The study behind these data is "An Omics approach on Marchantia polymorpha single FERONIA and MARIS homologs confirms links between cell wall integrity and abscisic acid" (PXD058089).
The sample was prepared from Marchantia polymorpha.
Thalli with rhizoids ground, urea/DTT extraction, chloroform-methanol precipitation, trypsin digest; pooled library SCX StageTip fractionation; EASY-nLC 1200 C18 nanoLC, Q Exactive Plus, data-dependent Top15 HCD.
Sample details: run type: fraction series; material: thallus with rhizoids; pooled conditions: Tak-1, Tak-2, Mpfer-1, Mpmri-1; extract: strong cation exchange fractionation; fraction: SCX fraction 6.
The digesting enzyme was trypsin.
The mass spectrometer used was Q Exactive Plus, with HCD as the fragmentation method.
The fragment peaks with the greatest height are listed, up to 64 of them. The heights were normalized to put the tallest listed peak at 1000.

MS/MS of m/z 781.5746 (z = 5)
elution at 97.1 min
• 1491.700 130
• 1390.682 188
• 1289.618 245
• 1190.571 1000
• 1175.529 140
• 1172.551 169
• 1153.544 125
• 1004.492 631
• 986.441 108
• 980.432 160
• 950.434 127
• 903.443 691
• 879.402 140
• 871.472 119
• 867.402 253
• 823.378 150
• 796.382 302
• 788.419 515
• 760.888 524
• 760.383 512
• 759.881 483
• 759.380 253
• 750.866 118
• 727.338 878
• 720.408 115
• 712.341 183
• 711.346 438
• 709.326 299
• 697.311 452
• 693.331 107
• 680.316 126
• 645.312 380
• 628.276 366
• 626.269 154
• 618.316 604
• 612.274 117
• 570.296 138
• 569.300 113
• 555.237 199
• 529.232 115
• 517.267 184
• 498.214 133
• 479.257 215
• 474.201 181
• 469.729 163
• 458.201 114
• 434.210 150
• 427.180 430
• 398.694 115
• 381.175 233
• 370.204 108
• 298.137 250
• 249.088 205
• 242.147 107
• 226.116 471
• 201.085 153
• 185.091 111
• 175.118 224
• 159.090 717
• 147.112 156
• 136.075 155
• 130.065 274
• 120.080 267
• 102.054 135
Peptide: M(ox)TPQPGVPAEEAGAAVAAESSTGTWTTVWTDGLTNLDR
Confidence: probable, 90%
Modifications: oxidation on M1; Calculated mass: 3902.8269 Da; Mass error: +2.5 ppm; Share of listed intensity explained: 53%; Precursor neutral mass: 3902.837 Da; Order taken from the database: M1-T2, P3-Q4, P5-G6, P8-T26, T27-V28, G32-L33, N35-D37
Peak identities:
- 102.054: immonium E
- 159.090: immonium W
- 175.118: y1
- 185.091: b2-CH4SO
- 201.085: int(AE)
- 226.116: int(PQ)
- 242.147: int(AAV)
- 249.088: b2
- 298.137: int(PAE)
- 427.180: int(PAEE)
- 474.201: b4
- 479.257: int(PQPGV)
- 498.214: int(PAEEA)
- 517.267: y4
- 555.237: int(PAEEAG)
- 618.316: y5
- 628.276: b6
- 709.326: b7-H2O
- 727.338: b7
- 788.419: y7
- 903.443: y8
- 1004.492: y9
- 1172.551: y10-H2O
- 1190.571: y10
- 1390.682: y12